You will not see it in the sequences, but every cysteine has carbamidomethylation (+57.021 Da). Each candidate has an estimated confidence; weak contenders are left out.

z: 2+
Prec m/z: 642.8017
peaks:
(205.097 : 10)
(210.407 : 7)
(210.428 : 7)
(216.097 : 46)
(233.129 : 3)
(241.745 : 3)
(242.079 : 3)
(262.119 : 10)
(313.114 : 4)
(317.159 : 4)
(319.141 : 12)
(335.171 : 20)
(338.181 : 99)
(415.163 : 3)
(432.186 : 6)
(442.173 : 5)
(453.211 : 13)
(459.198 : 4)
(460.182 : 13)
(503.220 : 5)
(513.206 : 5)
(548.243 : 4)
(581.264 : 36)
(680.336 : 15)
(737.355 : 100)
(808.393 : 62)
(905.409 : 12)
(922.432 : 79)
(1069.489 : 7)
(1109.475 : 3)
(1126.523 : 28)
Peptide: SAGFNAGVQDYR
Probability correct: 99%
Close rivals: none found
Matched intensity: 87%
Bonds covered: 9 of 11
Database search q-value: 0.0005
Protein: Ribulose bisphosphate carboxylase large chain (cbbL, Q44176)
Neutral mass: 1283.589 Da
Stretches of unproven order: S1-A2, Y11-R12
Peaks accounted for:
737.355,y_6
338.181,y_2
922.432,y_8
808.393,y_7
216.097,b_3
581.264,y_4
1126.523,y_10
680.336,y_5
453.211,y_3
460.182,b_5-NH3
905.409,y_8-NH3
319.141,GFN internal
262.119,FN internal
205.097,GF internal
1069.489,y_9
548.243,b_6
459.198,b_5-H2O

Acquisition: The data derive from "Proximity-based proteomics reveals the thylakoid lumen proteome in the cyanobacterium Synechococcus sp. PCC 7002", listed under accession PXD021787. Species listed for the study: Synechococcus sp. and Picosynechococcus sp. PCC 7002. Experimental condition: strain: PCC 7002; material: cells; medium: A+ medium, 37 °C, continuous light; treatment: biotin-phenol 2.5 mM 30 min then H2O2 10 mM 1 min (APEX2 labelling); extract: streptavidin enrichment of biotinylated proteins, on-bead trypsin digest. Digested with trypsin. Acquired on Q Exactive HF-X. Multiply charged fragments may be listed at their singly charged m/z, since the data were charge-deconvoluted.